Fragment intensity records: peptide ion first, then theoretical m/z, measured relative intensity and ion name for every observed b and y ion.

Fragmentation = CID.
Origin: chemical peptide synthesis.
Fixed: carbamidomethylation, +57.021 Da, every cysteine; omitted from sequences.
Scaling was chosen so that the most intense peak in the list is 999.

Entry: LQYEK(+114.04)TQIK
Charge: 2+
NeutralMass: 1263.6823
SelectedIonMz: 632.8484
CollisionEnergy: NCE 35
mz: [242.150,245.155,260.197,388.255,388.701,405.213,430.745,439.224,489.303,503.254,512.277,534.256,559.796,576.306,731.441,776.394,860.484,877.441,1005.500,1023.547,1118.584]
ab: [220,10,30,50,40,70,10,10,180,70,180,70,50,190,170,80,250,50,90,999,130]
label: ["b2","y4 2+","y2","y3","b5 2+","b3","y6 2+","b6 2+","y4","b7 2+","y7 2+","b4","b8 2+","y8 2+","y5","b5","y6","b6","b7","y7","b8"]

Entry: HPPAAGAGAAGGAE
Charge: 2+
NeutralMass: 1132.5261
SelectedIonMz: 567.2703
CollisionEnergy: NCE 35
mz: [219.098,235.119,276.119,332.172,333.140,365.685,401.204,403.209,404.178,429.714,458.225,474.246,475.215,493.744,531.267,532.236,602.305,603.273,659.326,660.295,730.363,731.332,801.400,802.369,858.422,899.422,915.443,986.480]
ab: [100,240,40,30,160,40,70,110,200,150,739,210,90,999,110,170,250,120,110,190,460,330,589,230,200,250,250,180]
label: ["y2","b2","y3","b3","y4","b9 2+","b10 2+","b4","y5","b11 2+","b12 2+","b5","y6","b13 2+","b6","y7","b7","y8","b8","y9","b9","y10","b10","y11","b11","y12","b12","b13"]

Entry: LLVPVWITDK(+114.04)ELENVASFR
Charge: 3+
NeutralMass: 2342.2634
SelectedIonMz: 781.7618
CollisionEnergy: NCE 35
mz: [227.175,326.244,409.219,480.257,693.368,708.444,761.878,818.420,822.410,911.460,935.495,1009.521,1011.549,1059.055]
ab: [30,70,20,30,10,20,20,10,20,20,10,999,20,260]
label: ["b2","b3","y3","y4","y6","b6","y12 2+","y13 2+","y7","y14 2+","y8","y16 2+","b17 2+","y17 2+"]

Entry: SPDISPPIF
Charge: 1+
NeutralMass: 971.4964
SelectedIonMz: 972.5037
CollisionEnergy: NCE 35
mz: [376.223,413.203,473.276,500.235,560.308,597.288,673.392,694.341,788.419,807.425]
ab: [60,20,999,30,180,20,10,30,10,470]
label: ["y3","b4","y4","b5","y5","b6","y6","b7","y7","b8"]

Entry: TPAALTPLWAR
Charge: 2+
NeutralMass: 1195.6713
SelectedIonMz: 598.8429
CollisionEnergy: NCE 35
mz: [199.108,246.156,270.145,321.690,341.182,372.214,428.756,432.235,454.266,499.793,545.319,548.319,555.314,642.372,743.420,765.451,856.504,927.541,951.530,998.578,1022.567]
ab: [60,20,130,20,230,10,10,40,330,40,20,300,220,879,999,20,559,220,30,230,20]
label: ["b2","y2","b3","y5 2+","b4","y6 2+","y7 2+","y3","b5","y9 2+","y4","y10 2+","b6","y5","y6","b8","y7","y8","b9","y9","b10"]

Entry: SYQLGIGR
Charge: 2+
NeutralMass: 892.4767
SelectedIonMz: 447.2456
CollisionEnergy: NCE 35
mz: [175.119,232.140,251.103,322.198,345.224,379.161,402.246,403.730,492.245,515.330,549.267,643.389,662.351,719.372]
ab: [40,370,320,380,160,380,999,210,529,709,100,869,290,30]
label: ["y1","y2","b2","y6 2+","y3","b3","y4","y7 2+","b4","y5","b5","y6","b6","b7"]

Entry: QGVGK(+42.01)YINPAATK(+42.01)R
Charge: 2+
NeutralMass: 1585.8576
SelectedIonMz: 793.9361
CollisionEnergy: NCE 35
mz: [285.156,342.177,345.224,394.719,400.225,446.272,456.767,512.283,517.309,535.785,538.298,571.304,588.346,621.828,623.351,651.862,675.346,685.399,701.396,706.880,729.907,799.442,902.473,912.526,999.526,1070.563,1075.589,1141.600,1242.648,1245.695,1302.716,1412.753]
ab: [30,190,120,20,10,330,20,40,190,40,40,30,120,40,30,110,90,999,100,60,160,230,210,400,30,90,599,150,30,20,120,40]
label: ["b3","b4","y2","b7 2+","y7 2+","y3","y8 2+","b5","y4","b10 2+","y9 2+","b11 2+","y5","b12 2+","y10 2+","y11 2+","b6","y6","y12 2+","b13 2+","y13 2+","y7","b8","y8","b9","b10","y9","b11","b12","y10","y11","b13"]